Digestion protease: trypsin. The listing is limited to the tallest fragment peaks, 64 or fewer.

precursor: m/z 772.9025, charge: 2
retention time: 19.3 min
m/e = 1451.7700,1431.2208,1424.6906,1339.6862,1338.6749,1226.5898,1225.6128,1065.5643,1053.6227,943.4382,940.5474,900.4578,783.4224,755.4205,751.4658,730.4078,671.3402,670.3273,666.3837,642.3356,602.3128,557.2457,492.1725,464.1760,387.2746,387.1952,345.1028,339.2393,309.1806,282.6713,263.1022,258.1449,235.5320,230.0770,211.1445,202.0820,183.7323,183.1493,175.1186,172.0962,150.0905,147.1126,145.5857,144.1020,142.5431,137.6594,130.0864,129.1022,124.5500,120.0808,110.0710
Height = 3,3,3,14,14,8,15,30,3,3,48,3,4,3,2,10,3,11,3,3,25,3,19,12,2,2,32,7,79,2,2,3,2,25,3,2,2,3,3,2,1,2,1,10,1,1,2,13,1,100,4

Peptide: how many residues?
A total of 13 residues.

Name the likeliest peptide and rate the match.
NDDFLPIKPTEQK
P(correct): 99%
Other candidates: nothing close

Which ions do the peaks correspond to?
120.0808 is imm F, 129.1022 is y1-H2O, 130.0864 is y1-NH3, 147.1126 is y1, 183.1493 is internal LP-CO, 202.0820 is a2, 211.1445 is internal LP, 230.0770 is b2, 258.1449 is y2-NH3, 263.1022 is internal DF, 339.2393 is internal PIK, 345.1028 is b3, 464.1760 is a4, 492.1725 is b4, 602.3128 is y5, 666.3837 is internal PIKPTE, 730.4078 is y6, 940.5474 is y8, 1053.6227 is y9

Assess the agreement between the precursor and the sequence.
+1.4 ppm, based on a calculated m/z of 772.9014.

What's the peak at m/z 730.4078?
m/z 730.4078 is due to y6, that is, the last 6 residues (KPTEQK), charge 1+.

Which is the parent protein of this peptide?
Cell division protein FtsA (ftsA, O25629, Helicobacter pylori), residues 466 to 478.

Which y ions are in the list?
y1, y5, y6, y8 and y9.